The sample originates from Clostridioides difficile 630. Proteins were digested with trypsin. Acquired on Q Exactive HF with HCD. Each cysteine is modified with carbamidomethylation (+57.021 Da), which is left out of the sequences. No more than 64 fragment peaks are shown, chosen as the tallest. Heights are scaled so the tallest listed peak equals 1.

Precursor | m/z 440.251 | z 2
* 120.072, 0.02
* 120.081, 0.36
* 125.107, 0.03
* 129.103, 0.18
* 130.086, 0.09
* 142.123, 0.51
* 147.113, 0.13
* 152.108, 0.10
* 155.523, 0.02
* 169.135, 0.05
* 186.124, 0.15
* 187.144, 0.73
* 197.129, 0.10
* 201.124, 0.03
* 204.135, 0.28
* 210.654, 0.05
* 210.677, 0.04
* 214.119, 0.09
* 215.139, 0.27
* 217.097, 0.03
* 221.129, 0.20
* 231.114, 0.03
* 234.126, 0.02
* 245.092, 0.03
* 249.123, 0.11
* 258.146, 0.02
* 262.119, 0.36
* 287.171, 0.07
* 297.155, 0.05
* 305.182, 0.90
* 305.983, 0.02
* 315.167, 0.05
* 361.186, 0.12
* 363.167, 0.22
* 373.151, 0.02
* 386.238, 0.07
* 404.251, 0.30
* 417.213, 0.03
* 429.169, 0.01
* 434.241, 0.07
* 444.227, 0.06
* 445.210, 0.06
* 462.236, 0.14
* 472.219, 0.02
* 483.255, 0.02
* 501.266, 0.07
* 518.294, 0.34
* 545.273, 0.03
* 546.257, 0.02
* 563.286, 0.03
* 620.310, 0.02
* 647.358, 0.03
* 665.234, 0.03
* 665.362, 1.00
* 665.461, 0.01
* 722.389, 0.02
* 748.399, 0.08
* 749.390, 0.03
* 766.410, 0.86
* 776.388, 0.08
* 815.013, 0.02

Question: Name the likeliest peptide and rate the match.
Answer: ITFNVTGK
Confidence: almost certain

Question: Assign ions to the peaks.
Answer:
- y1, 147.113
- y2, 204.135
- y3, 305.182
- y4, 404.251
- y5, 518.294
- y6, 665.362
- y7, 766.410
- b2, 215.139
- y1-H2O, 129.103
- y1-NH3, 130.086
- y2-H2O, 186.124
- y3-H2O, 287.171
- y4-H2O, 386.238
- y5-NH3, 501.266
- y6-H2O, 647.358
- y7-H2O, 748.399
- y7-NH3, 749.390
- b2-H2O, 197.129
- a2, 187.144
- int. VT, 201.124
- int. NV, 214.119
- int. TF-CO, 221.129
- int. TF-H2O, 231.114
- int. TF, 249.123
- int. VTG, 258.146
- int. FN, 262.119
- int. NVT-H2O, 297.155
- int. NVT, 315.167
- int. FNV, 361.186
- int. TFN, 363.167
- int. TFNV, 462.236
- Imm-F, 120.081

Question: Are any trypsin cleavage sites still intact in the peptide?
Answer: Missed sites: 0.

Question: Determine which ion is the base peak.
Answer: m/z 665.362 corresponds to y6, i.e. the last 6 residues (FNVTGK), charge 1+.

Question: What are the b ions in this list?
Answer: b2.